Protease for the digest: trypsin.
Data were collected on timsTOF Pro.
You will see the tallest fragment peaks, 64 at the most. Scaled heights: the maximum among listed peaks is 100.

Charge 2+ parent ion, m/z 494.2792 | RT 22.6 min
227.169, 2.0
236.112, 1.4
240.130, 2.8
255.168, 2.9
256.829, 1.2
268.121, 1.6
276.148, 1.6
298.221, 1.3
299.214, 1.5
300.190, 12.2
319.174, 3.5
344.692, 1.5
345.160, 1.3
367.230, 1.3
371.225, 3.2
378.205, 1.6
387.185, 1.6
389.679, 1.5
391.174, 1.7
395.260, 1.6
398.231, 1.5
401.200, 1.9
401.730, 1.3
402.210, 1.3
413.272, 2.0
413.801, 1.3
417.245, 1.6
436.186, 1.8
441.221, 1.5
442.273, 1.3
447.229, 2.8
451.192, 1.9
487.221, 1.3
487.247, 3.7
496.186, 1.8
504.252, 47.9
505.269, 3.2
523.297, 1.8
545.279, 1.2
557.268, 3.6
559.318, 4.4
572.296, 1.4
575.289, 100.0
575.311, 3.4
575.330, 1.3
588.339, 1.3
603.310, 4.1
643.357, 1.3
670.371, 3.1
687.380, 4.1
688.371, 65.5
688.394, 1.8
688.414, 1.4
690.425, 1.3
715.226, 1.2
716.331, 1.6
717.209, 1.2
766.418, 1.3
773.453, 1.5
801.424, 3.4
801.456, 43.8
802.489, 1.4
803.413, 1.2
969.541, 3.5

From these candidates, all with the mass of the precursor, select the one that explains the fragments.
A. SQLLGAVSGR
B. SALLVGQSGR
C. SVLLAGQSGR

C, SVLLAGQSGR.

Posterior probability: 99%
Labelled peaks: 300.190: b3, 319.174: y3, 344.692: y7^2, 395.260: b4-H2O, 413.272: b4, 447.229: y4, 487.221: y5-NH3, 504.252: y5, 557.268: y6-H2O, 575.289: y6, 670.371: y7-H2O, 688.371: y7, 801.456: y8